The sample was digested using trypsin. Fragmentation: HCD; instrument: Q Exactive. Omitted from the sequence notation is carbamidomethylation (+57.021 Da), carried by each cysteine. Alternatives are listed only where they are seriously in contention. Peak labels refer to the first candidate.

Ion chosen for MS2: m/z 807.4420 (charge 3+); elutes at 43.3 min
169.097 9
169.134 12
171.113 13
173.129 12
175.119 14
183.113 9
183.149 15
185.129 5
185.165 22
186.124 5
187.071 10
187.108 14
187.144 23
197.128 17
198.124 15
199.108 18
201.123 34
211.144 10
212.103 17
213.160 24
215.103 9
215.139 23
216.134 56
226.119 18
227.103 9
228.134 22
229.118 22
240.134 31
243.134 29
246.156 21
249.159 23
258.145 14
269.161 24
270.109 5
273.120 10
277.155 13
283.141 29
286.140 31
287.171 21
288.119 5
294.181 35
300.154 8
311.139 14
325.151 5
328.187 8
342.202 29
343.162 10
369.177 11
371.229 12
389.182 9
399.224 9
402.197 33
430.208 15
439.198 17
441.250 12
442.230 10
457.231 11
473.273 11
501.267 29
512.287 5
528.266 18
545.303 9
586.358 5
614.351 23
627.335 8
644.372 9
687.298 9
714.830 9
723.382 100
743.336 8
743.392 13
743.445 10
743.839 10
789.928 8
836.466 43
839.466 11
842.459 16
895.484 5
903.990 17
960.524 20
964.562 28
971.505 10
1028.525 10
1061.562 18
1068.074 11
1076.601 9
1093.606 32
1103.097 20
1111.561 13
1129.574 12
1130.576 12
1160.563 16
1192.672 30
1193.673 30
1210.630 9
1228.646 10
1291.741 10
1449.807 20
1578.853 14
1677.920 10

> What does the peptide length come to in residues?
22 residues long.

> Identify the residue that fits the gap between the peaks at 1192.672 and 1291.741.
A gap of 99.069 fits valine (V), residue mass 99.068.

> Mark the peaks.
294.181 y2 +FK
441.250 y3 +F
512.287 y4 +A
723.382 y6 +PN
836.466 y7 +L
964.562 y8 +K
1093.606 y9 +E
1192.672 y10 +V
1291.741 y11 +V
1449.807 y13 +GT
1578.853 y14 +E
789.928 y14++
1677.920 y15 +V
839.466 y15++
903.990 y16++ +E
960.524 y17++ +I
1103.097 y20++ +ADV
216.134 b2 +SK
287.171 b3 +A
402.197 b4 +D
501.267 b5 +V
614.351 b6 +I
743.392 b7 +E
842.459 b8 +V
971.505 b9 +E
1028.525 b10 +G
1129.574 b11 +T
1228.646 b12 +V
277.155 y2-NH3
198.124 b2-H2O
199.108 b2-NH3
269.161 b3-H2O
1111.561 b11-H2O
1210.630 b12-H2O
473.273 a5
586.358 a6
173.129 internal TV-CO
183.113 internal TV-H2O
183.149 internal LP-CO
185.165 internal VI-CO
187.071 internal AD
187.108 internal DV-CO
201.123 internal TV
211.144 internal LP
212.103 internal PN
213.160 internal VI
215.103 internal DV
215.139 internal IE-CO
229.118 internal EV
240.134 internal EK-H2O
243.134 internal IE
258.145 internal EK
270.109 internal EGT-H2O
283.141 internal PNA
286.140 internal ADV
288.119 internal EGT
328.187 internal DVI
342.202 internal VIE
371.229 internal EKL
399.224 internal ADVI
430.208 internal PNAF
457.231 internal DVIE
1130.576 b11 isotope
1193.673 y10 isotope

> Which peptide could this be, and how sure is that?
* SKADVIEVEGTVVEKLPNAFFK - near certain, 99%

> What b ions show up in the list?
b2, b3, b4, b5, b6, b7, b8, b9, b10, b11 and b12.

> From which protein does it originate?
Translation initiation factor IF-1 (infA, C7GCY0), residues 2 to 23.